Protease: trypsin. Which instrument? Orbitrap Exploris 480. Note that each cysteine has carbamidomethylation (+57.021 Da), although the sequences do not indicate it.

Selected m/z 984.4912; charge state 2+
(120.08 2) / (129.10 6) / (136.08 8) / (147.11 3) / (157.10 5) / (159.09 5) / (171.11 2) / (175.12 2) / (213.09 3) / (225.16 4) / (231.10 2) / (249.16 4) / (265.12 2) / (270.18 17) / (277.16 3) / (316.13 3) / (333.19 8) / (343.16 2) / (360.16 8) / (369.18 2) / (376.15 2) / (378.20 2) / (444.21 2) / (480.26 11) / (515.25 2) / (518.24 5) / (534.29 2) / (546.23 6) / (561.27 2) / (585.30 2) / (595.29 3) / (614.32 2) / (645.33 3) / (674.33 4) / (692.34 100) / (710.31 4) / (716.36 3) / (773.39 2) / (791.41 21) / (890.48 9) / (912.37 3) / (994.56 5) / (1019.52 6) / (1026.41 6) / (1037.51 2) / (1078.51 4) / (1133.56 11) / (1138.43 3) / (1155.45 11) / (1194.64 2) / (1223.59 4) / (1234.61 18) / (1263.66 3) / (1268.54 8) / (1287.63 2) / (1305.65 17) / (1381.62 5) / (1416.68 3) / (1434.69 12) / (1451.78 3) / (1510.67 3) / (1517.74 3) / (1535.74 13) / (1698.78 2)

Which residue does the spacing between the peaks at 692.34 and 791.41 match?
The observed gap, 99.07, agrees with the residue mass of valine (V), 99.07.

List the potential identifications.
GVLYTEATNEVVPDFWK
Match confidence: 0.99
Alternative assignments: n/a

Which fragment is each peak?
147.11 y1; 333.19 y2; 480.26 y3; 595.29 y4; 692.34 y5; 791.41 y6; 890.48 y7; 1019.52 y8; 1133.56 y9; 1234.61 y10; 1305.65 y11; 1434.69 y12; 1535.74 y13; 157.10 b2; 270.18 b3; 534.29 b5; 1078.51 b10; 674.33 y5-H2O; 773.39 y6-H2O; 1287.63 y11-H2O; 1416.68 y12-H2O; 645.33 b6-H2O; 716.36 b7-H2O; 129.10 a2; 213.09 int PD; 231.10 int TE; 249.16 int LY-CO; 265.12 int YT; 277.16 int LY; 343.16 int NEV; 360.16 int PDF; 378.20 int LYT; 444.21 int TNEV; 546.23 int PDFW; 120.08 Imm-F; 136.08 Imm-Y; 159.09 Imm-W

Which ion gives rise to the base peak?
The m/z 692.34 peak is y5, meaning the last 5 residues (PDFWK), charge 1+.

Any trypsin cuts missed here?
Missed cleavages: none.